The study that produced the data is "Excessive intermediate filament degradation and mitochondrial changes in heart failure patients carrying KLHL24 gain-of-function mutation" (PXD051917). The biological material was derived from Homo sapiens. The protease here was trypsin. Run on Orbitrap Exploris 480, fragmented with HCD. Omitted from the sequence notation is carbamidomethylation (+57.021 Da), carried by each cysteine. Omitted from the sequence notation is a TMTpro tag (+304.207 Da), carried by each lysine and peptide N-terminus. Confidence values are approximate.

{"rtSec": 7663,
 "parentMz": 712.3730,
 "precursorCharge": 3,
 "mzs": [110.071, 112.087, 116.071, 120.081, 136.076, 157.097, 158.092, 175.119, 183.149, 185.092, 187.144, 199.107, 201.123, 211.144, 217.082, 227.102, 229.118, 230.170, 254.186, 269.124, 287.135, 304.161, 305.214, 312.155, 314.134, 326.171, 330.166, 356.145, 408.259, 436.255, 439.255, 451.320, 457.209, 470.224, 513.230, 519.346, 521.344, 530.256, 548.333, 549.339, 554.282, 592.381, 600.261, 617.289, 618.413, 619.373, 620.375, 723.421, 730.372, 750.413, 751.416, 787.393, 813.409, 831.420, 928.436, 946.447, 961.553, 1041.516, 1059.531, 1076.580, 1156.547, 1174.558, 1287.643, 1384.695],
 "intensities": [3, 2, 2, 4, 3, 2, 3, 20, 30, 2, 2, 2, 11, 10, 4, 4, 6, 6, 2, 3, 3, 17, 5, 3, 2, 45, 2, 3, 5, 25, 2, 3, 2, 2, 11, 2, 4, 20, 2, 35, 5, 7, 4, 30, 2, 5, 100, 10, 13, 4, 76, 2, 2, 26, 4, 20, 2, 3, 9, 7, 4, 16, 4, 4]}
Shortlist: {"MLAMPIDLDTLSPEER": 0.99}
Monoisotopic mass: 2134.0975 Da; Precursor mass error: -0.1 ppm; Intensity explained: 93%; Bond coverage: 14 of 15; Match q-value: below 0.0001; Protein: Large ribosomal subunit protein mL55 (MRPL55, Q7Z7F7); Protein positions: 74-89; Precursor neutral mass: 2134.097 Da; Residues whose order the peaks leave open: P13-E14
Identified fragments: b3 = 620.375 | b4 = 751.416 | PID internal = 326.171 | b2 = 549.339 | PI-CO internal = 183.149 | y5 = 617.289 | y7 = 831.420 | b1 = 436.255 | y8 = 946.447 | y1 = 175.119 | y4 = 530.256 | y2 = 304.161 | y10 = 1174.558 | y6 = 730.372 | LS internal = 201.123 | y4-NH3 = 513.230 | PI internal = 211.144 | a4 = 723.421 | y9 = 1059.531 | b7 = 1076.580 | a3 = 592.381 | ID internal = 229.118 | a1 = 408.259 | PIDLD internal = 554.282 | whole tag = 305.214 | y8-H2O = 928.436 | PE internal = 227.102 | y10-H2O = 1156.547 | y5-NH3 = 600.261 | a2 = 521.344 | y11 = 1287.643 | DT internal = 217.082 | y12 = 1384.695 | PEE internal = 356.145 | y2-NH3 = 287.135 | y1-NH3 = 158.092 | LDT-H2O internal = 312.155 | y9-H2O = 1041.516 | y7-H2O = 813.409 | b6 = 961.553 | PIDL internal = 439.255 | SP-CO internal = 157.097 | SP internal = 185.092 | PE-CO internal = 199.107 | LDT internal = 330.166 | SPE internal = 314.134 | MPID internal = 457.209 | immonium R-NH3 = 112.087